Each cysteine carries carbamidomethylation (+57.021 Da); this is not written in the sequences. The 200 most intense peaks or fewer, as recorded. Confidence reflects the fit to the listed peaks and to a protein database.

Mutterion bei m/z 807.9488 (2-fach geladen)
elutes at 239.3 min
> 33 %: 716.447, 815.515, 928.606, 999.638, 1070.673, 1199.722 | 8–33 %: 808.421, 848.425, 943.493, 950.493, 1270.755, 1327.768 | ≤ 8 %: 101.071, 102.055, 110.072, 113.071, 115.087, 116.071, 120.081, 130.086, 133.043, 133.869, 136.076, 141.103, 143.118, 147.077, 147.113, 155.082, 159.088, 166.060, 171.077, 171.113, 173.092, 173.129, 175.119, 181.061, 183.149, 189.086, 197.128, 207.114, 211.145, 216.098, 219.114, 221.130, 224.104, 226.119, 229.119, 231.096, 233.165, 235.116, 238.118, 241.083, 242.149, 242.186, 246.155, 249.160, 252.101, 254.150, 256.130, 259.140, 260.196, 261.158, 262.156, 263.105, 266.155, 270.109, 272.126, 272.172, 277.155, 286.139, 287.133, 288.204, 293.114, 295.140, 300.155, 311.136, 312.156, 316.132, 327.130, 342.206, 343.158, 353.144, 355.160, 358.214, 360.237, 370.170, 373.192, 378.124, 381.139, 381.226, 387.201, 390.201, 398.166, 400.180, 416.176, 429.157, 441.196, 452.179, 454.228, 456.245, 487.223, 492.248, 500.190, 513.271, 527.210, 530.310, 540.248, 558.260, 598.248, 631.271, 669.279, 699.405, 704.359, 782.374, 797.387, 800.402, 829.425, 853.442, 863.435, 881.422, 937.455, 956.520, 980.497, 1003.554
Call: ESAGAEAALVPIFLAR
Confidence: 98%
Precursor mass error: +3.3 ppm
Share of listed intensity explained: 74%
Cleavages seen: 10 of 15
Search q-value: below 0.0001
Protein: Uncharacterized protein (TGRH88_025830, A0A7J6K9Q3)
Protein positions: 1772-1787
Species: Toxoplasma gondii
Residues whose order the peaks leave open: E1-A3, P11-L14
Assigned peaks: 102.055 a1, 120.081 F immonium, 175.119 y1, 183.149 PI-CO internal, 189.086 a2, 197.128 VP internal, 211.145 PI internal, 216.098 SAG internal, 233.165 IF-CO internal, 246.155 y2, 261.158 IF internal, 270.109 b3-H2O, 272.126 AEA internal, 287.133 SAGA internal, 327.130 b4-H2O, 358.214 PIF internal, 398.166 b5-H2O, 416.176 b5, 527.210 b6-H2O, 598.248 b7-H2O, 669.279 b8-H2O, 716.447 y6, 782.374 b9-H2O, 815.515 y7, 928.606 y8, 999.638 y9, 1070.673 y10, 1199.722 y11, 1270.755 y12, 1327.768 y13

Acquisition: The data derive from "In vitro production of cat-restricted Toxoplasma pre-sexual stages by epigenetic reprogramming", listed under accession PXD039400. Organisms in this study: Homo sapiens and Toxoplasma gondii RH. Infected human fibroblasts were lysed in cell lysis buffer. Proteins were stacked on a NuPAGE gel and digested in-gel with trypsin. NanoLC-MS/MS used a 200 cm µPAC column, a 360-min gradient and a Q Exactive HF. Sample details: strain: RH AP2XII-1 mAID / AP2XI-2 mAID; material: infected human foreskin fibroblast cells; genotype: AP2XII-1 and AP2XI-2 conditional double knockdown (auxin-inducible degron); treatment: indole-3-acetic acid (AP2 depletion); time: 48 h; medium: DMEM with 10% fetal bovine serum. Protein cleavage by trypsin. Instrument: Q Exactive HF.